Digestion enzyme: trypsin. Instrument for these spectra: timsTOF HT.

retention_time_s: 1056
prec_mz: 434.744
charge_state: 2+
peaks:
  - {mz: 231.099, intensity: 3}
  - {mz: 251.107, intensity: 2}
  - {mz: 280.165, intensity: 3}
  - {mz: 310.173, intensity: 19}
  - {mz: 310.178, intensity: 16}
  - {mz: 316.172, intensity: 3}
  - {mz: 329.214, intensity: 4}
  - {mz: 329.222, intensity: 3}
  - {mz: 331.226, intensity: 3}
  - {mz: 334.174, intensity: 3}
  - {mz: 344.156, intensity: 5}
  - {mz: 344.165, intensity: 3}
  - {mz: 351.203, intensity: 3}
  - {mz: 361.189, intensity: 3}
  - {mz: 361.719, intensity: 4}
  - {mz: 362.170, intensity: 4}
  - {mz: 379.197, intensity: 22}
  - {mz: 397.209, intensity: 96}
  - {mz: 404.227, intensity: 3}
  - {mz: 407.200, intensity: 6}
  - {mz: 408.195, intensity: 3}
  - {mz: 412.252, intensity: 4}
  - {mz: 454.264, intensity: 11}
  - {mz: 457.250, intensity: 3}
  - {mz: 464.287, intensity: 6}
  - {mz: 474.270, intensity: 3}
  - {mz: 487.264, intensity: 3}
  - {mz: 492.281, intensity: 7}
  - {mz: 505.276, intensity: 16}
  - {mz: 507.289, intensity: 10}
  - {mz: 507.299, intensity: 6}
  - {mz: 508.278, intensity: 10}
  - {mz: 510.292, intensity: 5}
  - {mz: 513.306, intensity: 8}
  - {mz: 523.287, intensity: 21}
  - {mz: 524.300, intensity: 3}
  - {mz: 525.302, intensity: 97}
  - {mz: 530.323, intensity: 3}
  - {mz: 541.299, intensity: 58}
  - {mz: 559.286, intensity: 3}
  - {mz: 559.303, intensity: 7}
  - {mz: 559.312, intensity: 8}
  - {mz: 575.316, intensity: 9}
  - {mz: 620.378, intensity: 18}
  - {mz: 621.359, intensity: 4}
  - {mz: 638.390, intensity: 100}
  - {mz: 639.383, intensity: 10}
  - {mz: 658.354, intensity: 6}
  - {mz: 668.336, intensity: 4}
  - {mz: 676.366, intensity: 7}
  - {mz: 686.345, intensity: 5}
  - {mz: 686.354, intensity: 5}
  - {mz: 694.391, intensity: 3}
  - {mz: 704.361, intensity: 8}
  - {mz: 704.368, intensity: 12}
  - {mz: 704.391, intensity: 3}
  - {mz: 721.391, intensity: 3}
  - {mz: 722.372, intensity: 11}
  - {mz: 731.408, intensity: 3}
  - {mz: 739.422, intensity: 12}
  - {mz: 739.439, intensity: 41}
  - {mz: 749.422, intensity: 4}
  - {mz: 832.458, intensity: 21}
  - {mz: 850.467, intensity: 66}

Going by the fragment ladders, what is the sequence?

The precursor's neutral mass is 867.473 Da, given m/z 434.744 and charge 2+.

For the y series, read from the C-terminus and start from water plus a proton (19.018):
y2 310.178: +291.160 = a mass that would fit K + Y
y3 397.209: +87.031 = S
y4 525.302: +128.093 = K
y5 638.390: +113.088 = L/I
y6 739.439: +101.049 = T
Taking the last y ion from MH+ leaves 129.04 = E

b series, N-terminal residue first, counted from a proton (1.007):
b2 231.099: +230.092 = a mass that would fit E + T, or M + V
b? 559.312: +328.213 = unidentified residues
b? 722.372: +163.060 = Y
MH+ minus water minus the last b ion: 128.10 = K

The matching peptide is ETLKSYK; 867.470 Da is its calculated mass. Caveat: nothing in these steps tells L from I.

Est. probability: 99%
Annotation: 231.10 is b2, 310.18 is y2, 329.22 is int LKS, 379.20 is y3-H2O, 397.21 is y3, 454.26 is b4-H2O, 492.28 is int LKSY, 507.29 is y4-H2O, 508.28 is y4-NH3, 525.30 is y4, 541.30 is b5-H2O, 559.31 is b5, 620.38 is y5-H2O, 621.36 is y5-NH3, 638.39 is y5, 704.36 is b6-H2O, 722.37 is b6, 739.44 is y6